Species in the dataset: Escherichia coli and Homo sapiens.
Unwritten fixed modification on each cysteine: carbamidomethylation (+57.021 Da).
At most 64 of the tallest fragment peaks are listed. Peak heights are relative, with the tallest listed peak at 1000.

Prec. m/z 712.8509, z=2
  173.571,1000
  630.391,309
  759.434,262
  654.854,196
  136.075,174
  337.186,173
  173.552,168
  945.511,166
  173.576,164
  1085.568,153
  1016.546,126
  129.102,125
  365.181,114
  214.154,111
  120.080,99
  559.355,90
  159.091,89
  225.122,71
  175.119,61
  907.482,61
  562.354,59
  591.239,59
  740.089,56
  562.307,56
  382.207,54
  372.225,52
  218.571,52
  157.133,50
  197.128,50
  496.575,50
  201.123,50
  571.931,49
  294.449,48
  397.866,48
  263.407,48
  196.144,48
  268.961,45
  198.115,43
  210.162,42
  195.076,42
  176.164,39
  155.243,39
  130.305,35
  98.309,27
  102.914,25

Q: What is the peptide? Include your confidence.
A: QLS[Phospho]AWEAGILTR
Probability correct: 99%

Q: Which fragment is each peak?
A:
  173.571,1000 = ?
  630.391,309 = y6
  759.434,262 = y7
  654.854,196 = ?
  136.075,174 = ?
  337.186,173 = ?
  173.552,168 = ?
  945.511,166 = y8
  173.576,164 = ?
  1085.568,153 = y10-H3PO4
  1016.546,126 = y9
  129.102,125 = ?
  365.181,114 = ?
  214.154,111 = a2
  120.080,99 = ?
  559.355,90 = y5
  159.091,89 = imm. W
  225.122,71 = b2-NH3
  175.119,61 = y1
  907.482,61 = ?
  562.354,59 = ?
  591.239,59 = ?
  740.089,56 = ?
  562.307,56 = ?
  382.207,54 = b4-H3PO4
  372.225,52 = y3-NH3
  218.571,52 = ?
  157.133,50 = ?
  197.128,50 = ?
  496.575,50 = ?
  201.123,50 = ?
  571.931,49 = ?
  294.449,48 = ?
  397.866,48 = ?
  263.407,48 = ?
  196.144,48 = ?
  268.961,45 = ?
  198.115,43 = ?
  210.162,42 = ?
  195.076,42 = ?
  176.164,39 = ?
  155.243,39 = ?
  130.305,35 = ?
  98.309,27 = ?
  102.914,25 = ?

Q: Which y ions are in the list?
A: y1, y5, y6, y7, y8 and y9.

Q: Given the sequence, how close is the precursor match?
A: Expected m/z 712.8503; deviation +0.8 ppm.